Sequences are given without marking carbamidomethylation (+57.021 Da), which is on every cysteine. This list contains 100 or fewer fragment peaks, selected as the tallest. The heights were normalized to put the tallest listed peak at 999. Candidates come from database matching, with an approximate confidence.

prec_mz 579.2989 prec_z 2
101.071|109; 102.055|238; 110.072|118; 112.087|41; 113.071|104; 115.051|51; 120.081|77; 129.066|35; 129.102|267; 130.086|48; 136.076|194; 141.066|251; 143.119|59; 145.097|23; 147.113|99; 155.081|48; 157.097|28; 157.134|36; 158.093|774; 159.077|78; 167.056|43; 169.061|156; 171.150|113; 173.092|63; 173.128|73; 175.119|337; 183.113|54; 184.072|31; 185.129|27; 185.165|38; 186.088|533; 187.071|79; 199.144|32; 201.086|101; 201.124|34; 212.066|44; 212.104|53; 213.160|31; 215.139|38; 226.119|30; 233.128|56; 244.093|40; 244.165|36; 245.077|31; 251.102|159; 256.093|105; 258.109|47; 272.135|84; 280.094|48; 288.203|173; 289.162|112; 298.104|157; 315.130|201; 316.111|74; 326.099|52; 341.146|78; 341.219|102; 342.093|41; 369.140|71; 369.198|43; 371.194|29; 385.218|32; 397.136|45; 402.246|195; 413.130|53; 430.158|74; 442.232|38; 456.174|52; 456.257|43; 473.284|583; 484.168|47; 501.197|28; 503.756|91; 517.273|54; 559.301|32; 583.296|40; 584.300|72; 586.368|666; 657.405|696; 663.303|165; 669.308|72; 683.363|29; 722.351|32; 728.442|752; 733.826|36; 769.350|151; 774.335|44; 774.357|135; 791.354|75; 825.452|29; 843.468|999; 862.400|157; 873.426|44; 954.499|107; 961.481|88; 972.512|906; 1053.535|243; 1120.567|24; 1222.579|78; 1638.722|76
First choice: NAEDAALAINR [very high, 99%]
PTMs: none
Chemical formula: C47H80N16O18
Protein match: Heterogeneous nuclear ribonucleoprotein H/F, putative (28H13.290, Q586X0)
Taxon: Trypanosoma brucei
Residues whose order the peaks leave open: N1-A2
Labelled peaks: 175.119 [y(1)+]; 289.162 [y(2)+]; 402.246 [y(3)+]; 473.284 [y(4)+]; 586.368 [y(5)+]; 657.405 [y(6)+]; 728.442 [y(7)+]; 843.468 [y(8)+]; 972.512 [y(9)+]; 186.088 [b(2)+]; 315.130 [b(3)+]; 430.158 [b(4)+]; 501.197 [b(5)+]; 272.135 [y(2)-NH3+]; 385.218 [y(3)-NH3+]; 456.257 [y(4)-NH3+]; 825.452 [y(8)-H2O+]; 954.499 [y(9)-H2O+]; 169.061 [b(2)-NH3+]; 298.104 [b(3)-NH3+]; 413.130 [b(4)-NH3+]; 484.168 [b(5)-NH3+]; 158.093 [a(2)+]; 157.134 [internal AL-CO]; 159.077 [internal DA-CO]; 173.092 [internal AE-CO]; 185.129 [internal AL]; 187.071 [internal DA]; 201.086 [internal AE]; 245.077 [internal ED]; 258.109 [internal DAA]; 371.194 [internal DAAL]; 102.055 [imm. E]; 112.087 [imm. R-NH3]

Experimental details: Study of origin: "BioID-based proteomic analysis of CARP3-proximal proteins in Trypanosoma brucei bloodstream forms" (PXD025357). Organism of origin: Trypanosoma brucei. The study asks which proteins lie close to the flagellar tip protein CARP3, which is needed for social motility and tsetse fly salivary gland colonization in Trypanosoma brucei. Conditions of this sample: material: cells; time: bloodstream form. The digest was prepared with trypsin. Note that the instrument was Q Exactive. Peaks come from MaxQuant's processed lists, in which most multiply charged fragments are given as 1+.